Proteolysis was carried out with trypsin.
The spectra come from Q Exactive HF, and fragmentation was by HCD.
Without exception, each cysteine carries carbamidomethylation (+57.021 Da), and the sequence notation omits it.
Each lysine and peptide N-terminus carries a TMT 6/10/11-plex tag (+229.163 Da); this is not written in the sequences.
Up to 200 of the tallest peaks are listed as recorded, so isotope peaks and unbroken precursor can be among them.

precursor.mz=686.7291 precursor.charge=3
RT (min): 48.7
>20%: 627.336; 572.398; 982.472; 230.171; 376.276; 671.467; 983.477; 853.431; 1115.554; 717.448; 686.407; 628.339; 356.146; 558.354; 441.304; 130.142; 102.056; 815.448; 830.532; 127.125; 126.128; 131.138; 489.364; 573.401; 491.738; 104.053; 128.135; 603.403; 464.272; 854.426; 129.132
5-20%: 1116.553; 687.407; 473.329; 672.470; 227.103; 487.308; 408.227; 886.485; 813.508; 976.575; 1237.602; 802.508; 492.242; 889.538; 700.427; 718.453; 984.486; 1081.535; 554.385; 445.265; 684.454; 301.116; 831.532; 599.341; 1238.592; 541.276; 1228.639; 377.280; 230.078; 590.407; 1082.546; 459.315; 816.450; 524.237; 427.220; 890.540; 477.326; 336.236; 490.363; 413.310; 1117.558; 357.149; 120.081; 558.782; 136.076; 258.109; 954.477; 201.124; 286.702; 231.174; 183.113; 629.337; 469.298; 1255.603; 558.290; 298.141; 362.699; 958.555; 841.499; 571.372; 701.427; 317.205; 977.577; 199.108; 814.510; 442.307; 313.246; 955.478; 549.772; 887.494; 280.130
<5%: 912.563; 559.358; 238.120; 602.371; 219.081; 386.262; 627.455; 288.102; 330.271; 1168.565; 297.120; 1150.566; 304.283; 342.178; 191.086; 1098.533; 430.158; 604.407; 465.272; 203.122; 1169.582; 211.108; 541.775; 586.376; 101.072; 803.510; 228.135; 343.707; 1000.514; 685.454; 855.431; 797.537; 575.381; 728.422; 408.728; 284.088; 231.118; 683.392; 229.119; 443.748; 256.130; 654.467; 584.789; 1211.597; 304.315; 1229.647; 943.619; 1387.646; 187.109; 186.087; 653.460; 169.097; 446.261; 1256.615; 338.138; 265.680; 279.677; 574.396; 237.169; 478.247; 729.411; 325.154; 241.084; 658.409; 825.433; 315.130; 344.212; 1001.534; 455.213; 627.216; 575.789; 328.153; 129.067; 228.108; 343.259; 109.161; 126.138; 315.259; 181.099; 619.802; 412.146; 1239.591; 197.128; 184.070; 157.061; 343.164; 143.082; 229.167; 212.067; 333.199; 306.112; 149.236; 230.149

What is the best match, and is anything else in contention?
NTLQEANDILNNLK
Estimated probability: 99%

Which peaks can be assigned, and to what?
376.28 is y1, 489.36 is y2, 603.40 is y3, 717.45 is y4, 830.53 is y5, 943.62 is y6, 445.27 is b2, 815.45 is b5, 886.49 is b6, 1115.55 is b8, 1228.64 is b9, 586.38 is y3-NH3, 700.43 is y4-NH3, 813.51 is y5-NH3, 1098.53 is b8-NH3, 297.12 is internal EAN-H2O, 301.12 is internal AND, 315.13 is internal EAN, 342.18 is internal LNN, 343.16 is internal NDI, 430.16 is internal EAND, 101.07 is immonium Q, 102.06 is immonium E, 230.17 is whole tag, 126.13 is reporter, 127.13 is reporter, 128.14 is reporter, 129.13 is reporter, 130.14 is reporter, 131.14 is reporter, 231.17 is whole tag iso1, 377.28 is y1 iso1, 490.36 is y2 iso1, 604.41 is y3 iso1, 701.43 is y4-NH3 iso1, 718.45 is y4 iso1, 814.51 is y5-NH3 iso1, 816.45 is b5 iso1, 831.53 is y5 iso1, 887.49 is b6 iso1, 1116.55 is b8 iso1, 1117.56 is b8 iso2, 1229.65 is b9 iso1

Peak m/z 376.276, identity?
The ion at m/z 376.276 is y1, corresponding to the last residue (K), charge 1+.